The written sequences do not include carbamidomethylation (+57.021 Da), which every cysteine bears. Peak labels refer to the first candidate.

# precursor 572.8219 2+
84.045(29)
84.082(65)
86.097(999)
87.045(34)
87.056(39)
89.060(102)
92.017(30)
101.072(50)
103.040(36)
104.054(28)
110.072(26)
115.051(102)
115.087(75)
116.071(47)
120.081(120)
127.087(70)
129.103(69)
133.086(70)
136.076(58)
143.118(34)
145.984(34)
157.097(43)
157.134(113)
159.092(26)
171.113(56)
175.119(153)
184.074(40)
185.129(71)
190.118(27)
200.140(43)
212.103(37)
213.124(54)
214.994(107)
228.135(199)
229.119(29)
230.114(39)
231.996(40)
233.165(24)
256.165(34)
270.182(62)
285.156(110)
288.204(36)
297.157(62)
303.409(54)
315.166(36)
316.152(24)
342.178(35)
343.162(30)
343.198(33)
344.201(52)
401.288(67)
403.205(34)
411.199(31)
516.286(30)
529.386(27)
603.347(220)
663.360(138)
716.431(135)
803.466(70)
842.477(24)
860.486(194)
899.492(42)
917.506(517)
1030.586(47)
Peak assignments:
86.097 imm(L/I)
917.506 y9+
603.347 y5+
228.135 b2+
860.486 y8+
175.119 y1+
716.431 y6+
285.156 b3+
115.051 b1+
803.466 y7+
401.288 y3+
171.113 int(LG)
1030.586 y10+
200.140 a2+
899.492 y9-H2O+
87.056 a1+
315.166 int(LGGS)
288.204 y2+
342.178 b4+
143.118 int(LG-CO)
411.199 b5-H2O+
229.119 int(DL)
842.477 y8-H2O+
316.152 int(ISD)
Hits:
1. [+43.0058]-ALGGSISDLLR: likely, 80%
2. none of these: unlikely, 20%

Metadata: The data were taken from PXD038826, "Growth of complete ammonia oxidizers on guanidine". The sample was sourced from Candidatus Nitrospira inopinata. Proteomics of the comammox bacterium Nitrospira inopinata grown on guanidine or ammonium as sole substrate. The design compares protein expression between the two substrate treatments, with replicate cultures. Peptides were produced with trypsin as the protease. The instrument in this experiment was Q Exactive HF; ions were fragmented by HCD.